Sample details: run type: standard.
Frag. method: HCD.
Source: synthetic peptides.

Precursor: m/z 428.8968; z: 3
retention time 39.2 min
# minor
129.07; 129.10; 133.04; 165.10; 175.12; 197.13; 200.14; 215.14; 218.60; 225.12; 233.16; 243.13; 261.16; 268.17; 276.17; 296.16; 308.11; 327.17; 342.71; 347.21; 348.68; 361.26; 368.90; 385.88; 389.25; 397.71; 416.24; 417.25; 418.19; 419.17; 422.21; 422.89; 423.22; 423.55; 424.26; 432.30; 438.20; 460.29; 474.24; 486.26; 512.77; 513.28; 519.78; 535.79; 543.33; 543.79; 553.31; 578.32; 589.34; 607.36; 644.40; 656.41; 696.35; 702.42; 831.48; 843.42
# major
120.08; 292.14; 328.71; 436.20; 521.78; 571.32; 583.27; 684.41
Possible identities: {"EIAKFIFC[Carbamidomethyl]TR": "99%"}
Calculated mass: 1283.6696 Da; Mass error: -0.8 ppm; Share of listed intensity explained: 83%; Measured neutral mass: 1283.669 Da
Ions assigned: [(120.08, "Imm-F"), (133.04, "Imm-C(cam)"), (175.12, "y1"), (200.14, "int AK"), (215.14, "a2"), (218.60, "y3++"), (225.12, "b2-H2O"), (233.16, "int FI-CO"), (243.13, "b2"), (261.16, "int FI"), (276.17, "y2"), (292.14, "y4++"), (296.16, "b3-H2O"), (308.11, "int FC[Carbamidomethyl]"), (342.71, "b6-H2O++"), (347.21, "int AKF"), (348.68, "y5++"), (385.88, "y9+++"), (389.25, "int KFI"), (416.24, "b7-H2O++"), (418.19, "y3-H2O"), (419.17, "y3-NH3"), (422.21, "y6++"), (422.89, "prec-H2O+++"), (423.22, "prec-NH3+++"), (424.26, "b4-H2O"), (436.20, "y3"), (460.29, "int IAKF"), (486.26, "y7++"), (512.77, "y8-H2O++"), (513.28, "y8-H2O++ isotope"), (521.78, "y8++"), (571.32, "b5-H2O"), (578.32, "y9++"), (583.27, "y4"), (589.34, "b5"), (684.41, "b6-H2O"), (696.35, "y5"), (702.42, "b6"), (831.48, "b7-H2O"), (843.42, "y6")]